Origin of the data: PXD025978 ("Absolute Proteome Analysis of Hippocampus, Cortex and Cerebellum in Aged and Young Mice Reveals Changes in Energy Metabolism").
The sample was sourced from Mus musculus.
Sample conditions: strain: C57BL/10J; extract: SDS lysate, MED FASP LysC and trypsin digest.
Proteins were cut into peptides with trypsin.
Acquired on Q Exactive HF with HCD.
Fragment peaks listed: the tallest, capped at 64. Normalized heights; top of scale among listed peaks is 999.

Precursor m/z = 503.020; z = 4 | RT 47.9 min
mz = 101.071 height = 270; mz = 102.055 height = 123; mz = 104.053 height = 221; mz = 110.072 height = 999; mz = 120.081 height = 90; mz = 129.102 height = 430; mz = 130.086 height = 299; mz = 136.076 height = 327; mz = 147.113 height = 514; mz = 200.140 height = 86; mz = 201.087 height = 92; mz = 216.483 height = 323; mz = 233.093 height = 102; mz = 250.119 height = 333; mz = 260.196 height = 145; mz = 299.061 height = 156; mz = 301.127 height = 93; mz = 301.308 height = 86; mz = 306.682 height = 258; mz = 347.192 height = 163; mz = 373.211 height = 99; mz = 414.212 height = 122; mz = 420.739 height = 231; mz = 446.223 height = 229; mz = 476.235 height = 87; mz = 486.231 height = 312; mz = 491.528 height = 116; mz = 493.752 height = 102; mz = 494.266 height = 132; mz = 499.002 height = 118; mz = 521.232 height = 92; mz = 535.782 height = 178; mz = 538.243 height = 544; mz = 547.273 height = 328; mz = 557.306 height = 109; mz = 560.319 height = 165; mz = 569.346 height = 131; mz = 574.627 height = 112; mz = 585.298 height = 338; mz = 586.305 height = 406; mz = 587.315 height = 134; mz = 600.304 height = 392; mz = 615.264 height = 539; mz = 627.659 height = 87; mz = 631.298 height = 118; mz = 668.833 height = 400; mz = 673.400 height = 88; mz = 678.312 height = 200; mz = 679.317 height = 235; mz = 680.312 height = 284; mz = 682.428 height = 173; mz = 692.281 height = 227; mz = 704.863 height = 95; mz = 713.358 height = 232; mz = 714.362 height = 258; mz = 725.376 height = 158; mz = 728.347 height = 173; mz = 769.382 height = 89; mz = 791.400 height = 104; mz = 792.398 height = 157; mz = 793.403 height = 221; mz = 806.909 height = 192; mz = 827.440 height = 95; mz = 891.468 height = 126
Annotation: 102.055 imm(E), 110.072 imm(H), 129.102 y1-H2O, 130.086 y1-NH3, 136.076 imm(Y), 147.113 y1, 260.196 y2, 306.682 b5²⁺, 414.212 internal HIY, 420.739 b7²⁺, 446.223 b11³⁺, 535.782 b9²⁺, 560.319 y4, 585.298 y9²⁺, 600.304 b10²⁺, 668.833 b11²⁺, 673.400 y5, 725.376 b12²⁺, 806.909 b13²⁺, 891.468 y14²⁺
What it could be: {"ARRIDLDTEEHIYHLK": "99%"}
Modifications: none; Molecular formula: C88H141N27O27; Bonds covered: 10 of 15; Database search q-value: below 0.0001; Precursor neutral mass: 2008.051 Da
Likely interfering peptide: EREAVQLMAEAEK/3 at m/z 501.92, with 347.192 y3, 476.235 y4, 486.231 b4, 547.273 y5, 678.312 y6, 713.358 b6, 791.400 y7